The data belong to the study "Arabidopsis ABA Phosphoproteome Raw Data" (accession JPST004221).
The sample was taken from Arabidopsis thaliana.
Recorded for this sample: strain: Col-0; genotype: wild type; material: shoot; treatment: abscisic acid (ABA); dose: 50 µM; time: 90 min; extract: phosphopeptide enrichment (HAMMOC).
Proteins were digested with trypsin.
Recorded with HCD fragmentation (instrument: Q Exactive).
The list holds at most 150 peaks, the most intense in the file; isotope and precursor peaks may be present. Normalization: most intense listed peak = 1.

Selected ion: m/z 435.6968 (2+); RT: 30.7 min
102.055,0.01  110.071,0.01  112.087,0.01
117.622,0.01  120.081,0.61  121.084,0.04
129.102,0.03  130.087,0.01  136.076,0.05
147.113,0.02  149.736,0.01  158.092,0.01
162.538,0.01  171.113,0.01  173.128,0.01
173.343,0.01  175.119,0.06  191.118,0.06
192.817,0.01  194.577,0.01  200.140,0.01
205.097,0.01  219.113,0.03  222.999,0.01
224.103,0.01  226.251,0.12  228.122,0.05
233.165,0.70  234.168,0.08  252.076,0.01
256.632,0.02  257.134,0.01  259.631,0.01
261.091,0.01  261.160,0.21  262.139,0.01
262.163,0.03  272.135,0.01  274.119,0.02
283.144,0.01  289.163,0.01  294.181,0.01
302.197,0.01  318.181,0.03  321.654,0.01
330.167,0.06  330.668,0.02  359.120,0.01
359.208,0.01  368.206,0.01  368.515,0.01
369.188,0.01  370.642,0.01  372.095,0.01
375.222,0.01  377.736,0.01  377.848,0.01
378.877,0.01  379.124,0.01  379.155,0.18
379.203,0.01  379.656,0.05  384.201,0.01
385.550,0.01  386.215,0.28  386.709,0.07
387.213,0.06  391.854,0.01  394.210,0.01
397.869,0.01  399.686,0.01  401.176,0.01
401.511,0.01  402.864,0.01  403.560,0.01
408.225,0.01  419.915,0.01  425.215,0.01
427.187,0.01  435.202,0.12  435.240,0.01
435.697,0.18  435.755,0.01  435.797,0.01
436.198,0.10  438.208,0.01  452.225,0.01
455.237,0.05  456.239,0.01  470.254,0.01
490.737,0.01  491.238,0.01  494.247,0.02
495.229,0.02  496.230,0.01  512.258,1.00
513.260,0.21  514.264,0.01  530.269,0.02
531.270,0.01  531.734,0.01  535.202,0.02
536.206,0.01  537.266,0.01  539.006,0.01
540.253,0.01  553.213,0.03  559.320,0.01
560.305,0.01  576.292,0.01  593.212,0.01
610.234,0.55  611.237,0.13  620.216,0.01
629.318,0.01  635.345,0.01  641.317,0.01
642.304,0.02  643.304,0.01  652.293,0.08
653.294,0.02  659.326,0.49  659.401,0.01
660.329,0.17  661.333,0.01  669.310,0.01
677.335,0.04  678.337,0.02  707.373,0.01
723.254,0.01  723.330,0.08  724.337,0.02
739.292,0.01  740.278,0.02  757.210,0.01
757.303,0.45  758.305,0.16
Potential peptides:
#1 IFGS[Phospho]PNR (0.90)
#2 LFGS[Phospho]PNR (0.05)
The sequence fits with Ile and with Leu.
Calculated mass: 869.3797 Da; Precursor mass error: -0.7 ppm; Backbone bonds with an ion: 6 of 6; Precursor neutral mass: 869.379 Da
Ion assignments, assuming the first: 112.087 imm(R-NH3), 120.081 imm(F), 121.084 imm(F)+i, 158.092 y1-NH3, 175.119 y1, 205.097 int. FG, 228.122 y4-H3PO4^2, 233.165 a2, 234.168 a2+i, 256.632 y5-H3PO4^2, 257.134 y5-H3PO4^2+i, 261.160 b2, 262.163 b2+i, 272.135 y2-NH3, 289.163 y2, 318.181 b3, 330.167 y6-H3PO4^2, 330.668 y6-H3PO4^2+i, 368.206 y3-H2O, 369.188 y3-NH3, 370.642 y6-NH3^2, 372.095 int. FGS[Phospho], 379.155 y6^2, 379.656 y6^2+i, 386.215 y3, 386.709 parent-H3PO4^2, 387.213 parent-H3PO4^2+i, 427.187 parent-NH3^2, 435.697 parent^2, 436.198 parent^2+i, 455.237 y4-H3PO4, 456.239 y4-H3PO4+i, 512.258 y5-H3PO4, 513.260 y5-H3PO4+i, 514.264 y5-H3PO4+2i, 535.202 y4-H2O, 536.206 y4-H2O+i, 553.213 y4, 593.212 y5-NH3, 610.234 y5, 611.237 y5+i, 659.326 y6-H3PO4, 660.329 y6-H3PO4+i, 661.333 y6-H3PO4+2i, 739.292 y6-H2O, 740.278 y6-NH3, 757.303 y6, 758.305 y6+i